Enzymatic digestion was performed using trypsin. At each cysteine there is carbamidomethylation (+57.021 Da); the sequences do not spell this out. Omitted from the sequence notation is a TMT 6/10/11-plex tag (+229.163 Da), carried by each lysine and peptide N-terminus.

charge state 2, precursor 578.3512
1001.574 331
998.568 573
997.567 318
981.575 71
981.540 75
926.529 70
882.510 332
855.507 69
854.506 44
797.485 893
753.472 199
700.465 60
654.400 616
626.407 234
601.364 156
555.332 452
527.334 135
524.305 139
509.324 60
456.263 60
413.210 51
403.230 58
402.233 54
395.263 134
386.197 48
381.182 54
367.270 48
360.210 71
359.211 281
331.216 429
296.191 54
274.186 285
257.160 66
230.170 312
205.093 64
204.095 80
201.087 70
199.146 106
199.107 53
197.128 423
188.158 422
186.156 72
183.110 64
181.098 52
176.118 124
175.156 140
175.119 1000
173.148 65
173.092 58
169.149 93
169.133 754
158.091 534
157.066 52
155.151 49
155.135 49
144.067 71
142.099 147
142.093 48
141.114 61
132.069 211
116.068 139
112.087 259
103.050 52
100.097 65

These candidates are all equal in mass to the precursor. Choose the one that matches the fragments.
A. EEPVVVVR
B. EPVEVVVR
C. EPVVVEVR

C = EPVVVEVR. Matched b and y ions stand at 6 for A, 9 for B and 12 for C.

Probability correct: 0.99
Annotation: y(1) at 175.119, y(7) at 797.485, int(PV-CO) at 169.133, b(4) at 654.400, y(1)-NH3 at 158.091, b(3) at 555.332, a(1) at 331.216, int(PV) at 197.128, b(6) at 882.510, whole tag at 230.170, y(2) at 274.186, b(1) at 359.211, Imm-R-NH3 at 112.087, a(4) at 626.407, b(5) at 753.472, y(5) at 601.364, int(PVVVE) at 524.305, a(3) at 527.334, int(PVVV) at 395.263, b(7) at 981.575, y(2)-NH3 at 257.160, b(2) at 456.263, y(3) at 403.230, y(3)-NH3 at 386.197